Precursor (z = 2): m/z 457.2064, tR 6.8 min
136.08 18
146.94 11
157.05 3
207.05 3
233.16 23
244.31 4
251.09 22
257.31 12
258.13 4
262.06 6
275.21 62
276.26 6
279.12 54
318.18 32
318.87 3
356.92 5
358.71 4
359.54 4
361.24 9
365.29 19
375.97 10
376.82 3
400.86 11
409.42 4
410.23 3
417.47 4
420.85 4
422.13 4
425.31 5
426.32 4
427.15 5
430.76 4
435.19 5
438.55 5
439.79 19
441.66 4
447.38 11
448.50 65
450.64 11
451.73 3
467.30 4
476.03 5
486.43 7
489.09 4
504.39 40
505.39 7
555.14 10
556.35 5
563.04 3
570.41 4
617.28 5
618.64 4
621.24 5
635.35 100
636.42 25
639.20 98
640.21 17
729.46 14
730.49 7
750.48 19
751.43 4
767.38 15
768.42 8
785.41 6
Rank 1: YDMGGDKK
Confidence: 0.99
Modifications: none
Precursor mass error: -3.1 ppm
Cleavages seen: 6 of 7
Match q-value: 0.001
Protein match: IMP dehydrogenase (CPZ25_008460, A0A4P9C9K0)
Position in protein: 419-426
Species: Eubacterium maltosivorans
Measured neutral mass: 912.398 Da
Order not shown by the fragments: G5-D6
Peak annotations: 146.94 -> y1, 251.09 -> a2, 257.31 -> y2-H2O, 275.21 -> y2, 279.12 -> b2, 318.18 -> y6++, 375.97 -> y7++, 447.38 -> y4, 448.50 -> precursor-H2O++, 467.30 -> b4, 504.39 -> y5, 505.39 -> y5 isotope, 617.28 -> y6-H2O, 621.24 -> b6-H2O, 635.35 -> y6, 636.42 -> y6 isotope, 639.20 -> b6, 640.21 -> b6 isotope, 750.48 -> y7, 751.43 -> y7 isotope, 767.38 -> b7, 768.42 -> b7 isotope

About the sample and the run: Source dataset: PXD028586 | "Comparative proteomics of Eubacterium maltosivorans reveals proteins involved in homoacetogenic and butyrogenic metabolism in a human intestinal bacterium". The sample material stems from Eubacterium maltosivorans. Sample conditions: material: cells; time: late exponential phase. Enzyme used for proteolysis: trypsin. Fragmentation: CID; instrument: LTQ Orbitrap. Low-resolution MS/MS; allow 0.5 m/z on fragment masses.